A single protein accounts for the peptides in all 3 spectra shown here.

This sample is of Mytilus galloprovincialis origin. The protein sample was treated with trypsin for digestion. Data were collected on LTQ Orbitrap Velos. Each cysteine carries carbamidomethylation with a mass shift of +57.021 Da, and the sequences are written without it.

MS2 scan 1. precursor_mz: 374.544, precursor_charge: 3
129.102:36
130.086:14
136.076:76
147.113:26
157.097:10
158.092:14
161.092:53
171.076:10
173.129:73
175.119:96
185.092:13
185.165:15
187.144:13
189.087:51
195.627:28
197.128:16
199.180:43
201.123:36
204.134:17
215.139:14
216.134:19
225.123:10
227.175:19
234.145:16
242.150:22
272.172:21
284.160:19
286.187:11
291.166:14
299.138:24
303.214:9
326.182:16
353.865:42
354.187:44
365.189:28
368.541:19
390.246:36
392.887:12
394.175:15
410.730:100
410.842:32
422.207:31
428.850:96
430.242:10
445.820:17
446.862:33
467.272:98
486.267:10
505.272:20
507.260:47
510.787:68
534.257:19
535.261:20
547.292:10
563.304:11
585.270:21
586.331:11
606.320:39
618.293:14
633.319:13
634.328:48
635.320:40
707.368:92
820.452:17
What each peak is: y1-NH3 158.092 | a2 161.092 | b2-H2O 171.076 | int SI-CO 173.129 | y1 175.119 | int IT-CO 187.144 | b2 189.087 | y3^2 195.627 | int IT-H2O 197.128 | int II-CO 199.180 | int SI 201.123 | int IT 215.139 | int SK 216.134 | int II 227.175 | b3-H2O 284.160 | y2-NH3 286.187 | y2 303.214 | y6^2 354.187 | prec-H2O^3 368.541 | y3 390.246 | y7^2 410.730 | y8^2 467.272 | y4 505.272 | y9^2 510.787 | y5 606.320 | y6 707.368 | y7 820.452
Assignment: TSIITTDSKR (prob. 99%)

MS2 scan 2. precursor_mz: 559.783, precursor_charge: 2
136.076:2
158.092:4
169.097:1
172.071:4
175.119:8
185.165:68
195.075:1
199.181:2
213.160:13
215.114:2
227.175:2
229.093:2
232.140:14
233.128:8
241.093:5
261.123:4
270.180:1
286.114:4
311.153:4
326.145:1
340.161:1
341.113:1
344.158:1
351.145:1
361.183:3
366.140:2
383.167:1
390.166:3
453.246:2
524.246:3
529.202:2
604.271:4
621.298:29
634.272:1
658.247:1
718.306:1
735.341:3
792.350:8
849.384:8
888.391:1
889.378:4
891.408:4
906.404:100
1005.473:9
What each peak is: immonium Y 136.076 | y1-NH3 158.092 | int GN 172.071 | y1 175.119 | a2 185.165 | b2 213.160 | y2-NH3 215.114 | int GGN 229.093 | y2 232.140 | int PY-CO 233.128 | int PY 261.123 | b3 270.180 | int GGGN 286.114 | y5^2 311.153 | int GGNP 326.145 | y3-NH3 344.158 | y3 361.183 | int PYE 390.166 | y4 524.246 | y5-NH3 604.271 | y5 621.298 | y6 735.341 | y8 849.384 | y9-H2O 888.391 | y9-NH3 889.378 | y9 906.404 | y10 1005.473
Assignment: LVGGGNPYEGR (prob. 99%)

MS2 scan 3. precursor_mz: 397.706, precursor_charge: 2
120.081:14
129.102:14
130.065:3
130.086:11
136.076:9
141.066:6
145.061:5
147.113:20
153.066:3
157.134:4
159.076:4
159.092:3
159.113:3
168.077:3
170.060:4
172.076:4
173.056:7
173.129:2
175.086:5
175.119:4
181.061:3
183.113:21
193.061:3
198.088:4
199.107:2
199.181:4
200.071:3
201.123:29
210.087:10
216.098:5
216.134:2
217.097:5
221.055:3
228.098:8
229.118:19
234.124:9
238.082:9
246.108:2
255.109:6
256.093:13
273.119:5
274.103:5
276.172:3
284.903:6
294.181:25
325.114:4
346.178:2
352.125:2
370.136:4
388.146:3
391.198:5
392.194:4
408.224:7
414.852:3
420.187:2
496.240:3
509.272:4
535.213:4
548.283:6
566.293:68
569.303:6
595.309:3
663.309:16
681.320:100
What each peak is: immonium F 120.081 | y1-H2O 129.102 | y1-NH3 130.086 | int GT-H2O 141.066 | int DG-CO 145.061 | y1 147.113 | int GT 159.076 | int DG 173.056 | int TN-H2O 198.088 | a2 201.123 | int TN 216.098 | b2 229.118 | int GTN-H2O 255.109 | int DGT-H2O 256.093 | int GTN 273.119 | int DGT 274.103 | y2-H2O 276.172 | y2 294.181 | int DGTN 388.146 | y3-NH3 391.198 | y3 408.224 | int GTNF 420.187 | y4 509.272 | y5-H2O 548.283 | y5 566.293 | y6-H2O 663.309 | y6 681.320
Assignment: LDGTNFK (prob. 99%)

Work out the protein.
Low-density lipoprotein receptor-related protein 4 (MGAL_10B056357, A0A8B6F3V9).